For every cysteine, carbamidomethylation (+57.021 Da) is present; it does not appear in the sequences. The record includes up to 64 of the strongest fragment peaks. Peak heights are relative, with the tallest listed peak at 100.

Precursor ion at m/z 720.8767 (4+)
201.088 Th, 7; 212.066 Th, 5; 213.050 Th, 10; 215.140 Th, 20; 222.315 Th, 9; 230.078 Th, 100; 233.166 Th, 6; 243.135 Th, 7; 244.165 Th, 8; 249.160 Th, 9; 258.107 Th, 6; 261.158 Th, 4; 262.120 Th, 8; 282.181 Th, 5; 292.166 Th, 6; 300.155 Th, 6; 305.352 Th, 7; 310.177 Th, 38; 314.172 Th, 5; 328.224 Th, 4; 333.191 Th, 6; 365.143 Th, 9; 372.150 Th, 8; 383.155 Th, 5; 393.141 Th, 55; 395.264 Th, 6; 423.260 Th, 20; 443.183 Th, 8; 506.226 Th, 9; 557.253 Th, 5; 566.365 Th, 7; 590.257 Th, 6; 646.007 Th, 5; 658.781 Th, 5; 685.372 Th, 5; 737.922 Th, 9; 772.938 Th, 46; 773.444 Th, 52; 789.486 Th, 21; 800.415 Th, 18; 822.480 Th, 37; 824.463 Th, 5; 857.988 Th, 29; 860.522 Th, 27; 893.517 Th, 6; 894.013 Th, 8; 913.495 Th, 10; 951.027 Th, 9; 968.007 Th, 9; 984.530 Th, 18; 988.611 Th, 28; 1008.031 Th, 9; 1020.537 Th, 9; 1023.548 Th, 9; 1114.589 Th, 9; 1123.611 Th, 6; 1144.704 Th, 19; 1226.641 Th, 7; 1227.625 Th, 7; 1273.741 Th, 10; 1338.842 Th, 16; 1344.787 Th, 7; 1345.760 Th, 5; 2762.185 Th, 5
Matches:
* DNYLFGGVNDAAVAEAEGVKAPAVVLYK, 0.99
PTMs: none
Molecular formula: C131H202N32O41
Monoisotopic mass: 2879.4705 Da
Precursor error: +2.5 ppm
Share of listed intensity explained: 70%
Cleavages seen: 18 of 27
Observed mass: 2879.478 Da
Order not fixed by the main ion series: D1-N2, G6-V8, A14-E15, G18-V19, P22-V25, Y27-K28
Ions assigned: 201.088 = internal-AE, 212.066 = b2-H2O, 213.050 = b2-NH3, 230.078 = b2, 233.166 = internal-LF-CO, 258.107 = internal-DAA, 261.158 = internal-LF, 262.120 = internal-FGG, 292.166 = y2-H2O, 300.155 = internal-VAE, 310.177 = y2, 365.143 = a3, 372.150 = internal-NDAA, 393.141 = b3, 423.260 = y3, 506.226 = b4, 772.938 = y15++, 773.444 = y15++ isotope, 789.486 = y7, 822.480 = y16++, 857.988 = y17++, 860.522 = y8, 893.517 = y18++, 894.013 = y18++ isotope, 951.027 = y19++, 988.611 = y9, 1008.031 = y20++, 1114.589 = y23++, 1144.704 = y11, 1273.741 = y12, 1344.787 = y13

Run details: The biological material was derived from Verticillium dahliae JR2. Sample conditions: strain: JR2; material: vegetative mycelium; medium: potato dextrose medium; time: 72 h growth; extract: GFP-Trap affinity pull-down eluate. Proteins were cut into peptides with trypsin. MS2 spectra: HCD, acquired on Q Exactive HF.